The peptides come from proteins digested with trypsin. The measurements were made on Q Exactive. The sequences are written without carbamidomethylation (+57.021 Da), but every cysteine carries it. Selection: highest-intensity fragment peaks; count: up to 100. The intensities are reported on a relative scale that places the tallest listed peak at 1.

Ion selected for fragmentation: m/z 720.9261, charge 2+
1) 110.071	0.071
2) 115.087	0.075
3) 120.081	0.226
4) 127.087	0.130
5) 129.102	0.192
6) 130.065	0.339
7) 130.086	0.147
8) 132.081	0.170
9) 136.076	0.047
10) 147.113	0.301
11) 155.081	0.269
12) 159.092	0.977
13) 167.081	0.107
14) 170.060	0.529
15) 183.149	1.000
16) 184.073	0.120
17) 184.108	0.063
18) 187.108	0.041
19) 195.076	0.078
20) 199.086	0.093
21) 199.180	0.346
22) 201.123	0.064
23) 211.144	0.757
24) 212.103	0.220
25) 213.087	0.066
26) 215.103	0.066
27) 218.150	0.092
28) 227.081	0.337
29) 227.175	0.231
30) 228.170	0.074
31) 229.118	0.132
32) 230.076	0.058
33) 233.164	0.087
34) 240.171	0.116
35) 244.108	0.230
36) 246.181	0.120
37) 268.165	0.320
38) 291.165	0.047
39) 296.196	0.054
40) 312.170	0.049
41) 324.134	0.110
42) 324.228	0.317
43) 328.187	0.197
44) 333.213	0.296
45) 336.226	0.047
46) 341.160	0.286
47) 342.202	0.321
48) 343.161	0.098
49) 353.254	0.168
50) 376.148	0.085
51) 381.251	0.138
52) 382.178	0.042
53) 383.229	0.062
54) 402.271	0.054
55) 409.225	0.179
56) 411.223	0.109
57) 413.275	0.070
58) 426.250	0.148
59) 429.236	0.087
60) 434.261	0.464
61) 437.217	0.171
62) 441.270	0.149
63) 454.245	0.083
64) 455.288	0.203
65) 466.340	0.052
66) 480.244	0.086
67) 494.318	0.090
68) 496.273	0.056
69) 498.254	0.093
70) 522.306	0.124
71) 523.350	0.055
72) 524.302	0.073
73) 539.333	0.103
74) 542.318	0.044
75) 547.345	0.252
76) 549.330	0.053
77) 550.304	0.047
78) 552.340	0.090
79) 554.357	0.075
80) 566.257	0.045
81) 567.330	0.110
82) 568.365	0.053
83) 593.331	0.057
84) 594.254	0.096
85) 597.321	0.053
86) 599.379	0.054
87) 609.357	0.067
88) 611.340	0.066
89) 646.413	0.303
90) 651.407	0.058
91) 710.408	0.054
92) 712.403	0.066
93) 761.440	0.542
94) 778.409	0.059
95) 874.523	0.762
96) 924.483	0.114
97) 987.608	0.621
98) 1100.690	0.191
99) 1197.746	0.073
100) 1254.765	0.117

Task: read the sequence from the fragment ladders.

The precursor is at m/z 720.9261, its charge is 2+, and its neutral mass is 1439.838 Da.

The y-ion series, read from the C-terminus, with a start of 19.018 (water plus a proton):
y1 147.113: +128.095 = K
y2 246.181: +99.068 = V
y3 333.213: +87.032 = S
y4 434.261: +101.048 = T
y5 547.345: +113.084 = L/I
y6 646.413: +99.068 = V
y7 761.440: +115.027 = D
y8 874.523: +113.083 = L/I
y9 987.608: +113.085 = L/I
y10 1100.690: +113.082 = L/I
y11 1197.746: +97.056 = P
y12 1254.765: +57.019 = G
From the last y ion to the intact peptide (MH+): 186.08 = W

The b series goes from the N-terminus, and its starting value is a proton (1.007):
b2 244.108: +243.101 = a gap that could be D + Q, or E + N, or G + W
b3 341.160: +97.052 = P
b4 454.245: +113.085 = L/I
b5 567.330: +113.085 = L/I

The peptide that matches is WGPLLIDVLTSVK, with a calculated mass of 1439.839 Da. The steps do not tell L from I, so the letters chosen there are not shown by the ladders.

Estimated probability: 0.99
Matched peaks: 129.10 y1-H2O+, 130.09 y1-NH3+, 147.11 y1+, 159.09 W immonium, 228.17 y2-H2O+, 244.11 b2+, 246.18 y2+, 268.17 int GPL, 324.23 int PLL, 328.19 int IDV, 333.21 y3+, 341.16 b3+, 342.20 int LID, 381.25 int GPLL, 426.25 a4+, 429.24 int DVLT, 434.26 y4+, 441.27 int LIDV, 454.25 b4+, 455.29 int LLID, 539.33 a5+, 547.35 y5+, 552.34 int PLLID, 567.33 b5+, 599.38 y11++, 646.41 y6+, 651.41 int PLLIDV, 761.44 y7+, 874.52 y8+, 987.61 y9+, 1100.69 y10+, 1197.75 y11+, 1254.77 y12+